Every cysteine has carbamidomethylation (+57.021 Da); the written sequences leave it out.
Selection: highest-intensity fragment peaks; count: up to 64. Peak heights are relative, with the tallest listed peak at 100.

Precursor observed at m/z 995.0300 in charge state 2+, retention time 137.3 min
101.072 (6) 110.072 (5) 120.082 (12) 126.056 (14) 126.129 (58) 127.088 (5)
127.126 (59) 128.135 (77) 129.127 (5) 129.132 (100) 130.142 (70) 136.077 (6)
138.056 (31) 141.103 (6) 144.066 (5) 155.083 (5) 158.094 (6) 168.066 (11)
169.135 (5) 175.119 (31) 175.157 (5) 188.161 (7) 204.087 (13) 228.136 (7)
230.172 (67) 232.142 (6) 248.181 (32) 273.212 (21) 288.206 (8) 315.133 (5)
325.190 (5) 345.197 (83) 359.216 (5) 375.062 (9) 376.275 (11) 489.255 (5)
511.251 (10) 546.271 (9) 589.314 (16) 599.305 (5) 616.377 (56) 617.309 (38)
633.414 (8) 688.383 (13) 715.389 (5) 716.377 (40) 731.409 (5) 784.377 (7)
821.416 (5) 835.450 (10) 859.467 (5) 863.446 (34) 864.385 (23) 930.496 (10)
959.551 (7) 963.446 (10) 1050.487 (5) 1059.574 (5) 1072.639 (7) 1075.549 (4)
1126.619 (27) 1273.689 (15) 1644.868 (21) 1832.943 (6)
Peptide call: TKNGSGAVFPVAGADVQTLR at M+1
Probability: 55%
Other candidates: TKN(deam)GSGAVFPVAGADVQTLR 30%
The 1 Da shift has two readings: isotope or deamidation.
Organism: Homo sapiens
Peak identities, taking the likeliest candidate:
  101.072 immonium Q
  120.082 immonium F
  158.094 y1-NH3
  175.119 y1
  288.206 y2
  616.377 y5
  731.409 y6
  859.467 y8
  930.496 y9
  1126.619 y11
  1273.689 y12
  1644.868 y17

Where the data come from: The sample under study is from Homo sapiens. Sample conditions: material: induced sputum supernatant. Ion dissociation was performed by HCD.